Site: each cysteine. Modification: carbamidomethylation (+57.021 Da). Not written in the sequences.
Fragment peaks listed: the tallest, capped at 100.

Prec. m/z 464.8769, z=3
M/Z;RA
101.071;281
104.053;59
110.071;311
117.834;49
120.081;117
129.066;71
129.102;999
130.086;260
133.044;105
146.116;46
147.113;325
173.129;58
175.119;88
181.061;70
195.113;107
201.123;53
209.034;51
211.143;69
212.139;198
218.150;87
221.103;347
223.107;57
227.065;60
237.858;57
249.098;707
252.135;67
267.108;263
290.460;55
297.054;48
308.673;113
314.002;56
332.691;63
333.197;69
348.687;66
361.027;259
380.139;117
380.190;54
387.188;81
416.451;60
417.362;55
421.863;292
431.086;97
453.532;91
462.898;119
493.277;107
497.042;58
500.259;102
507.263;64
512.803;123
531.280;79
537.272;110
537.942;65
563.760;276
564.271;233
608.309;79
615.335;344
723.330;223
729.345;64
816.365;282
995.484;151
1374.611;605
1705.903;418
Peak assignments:
147.113	y1
218.150	y2
493.277	y4
608.309	y5
723.330	y6
995.484	y9
563.760	y10++
421.863	y11+++
267.108	b2
129.102	y1-H2O
130.086	y1-NH3
201.123	y2-NH3
249.098	b2-H2O
380.139	b3-H2O
101.071	Imm-Q
104.053	Imm-M
110.071	Imm-H
120.081	Imm-F
Proposed peptide: EHMGSKDDFQAK
ID confidence: 99%
Alternatives: none
Calculated mass: 1391.6140 Da
Precursor error: -3.7 ppm
Protein match: V-type proton ATPase subunit G (NEMVEDRAFT_v1g191954, A7SP62)
Organism: Nematostella vectensis
Observed mass: 1391.609 Da
Residues whose order the peaks leave open: G4-K6, F9-Q10

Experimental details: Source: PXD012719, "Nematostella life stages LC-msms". This one is from Nematostella vectensis. Proteins were subjected to digestion with trypsin. Tandem mass spectra were obtained on Q Exactive. Fragment peaks have been charge-reduced to 1+ wherever their charge could be determined.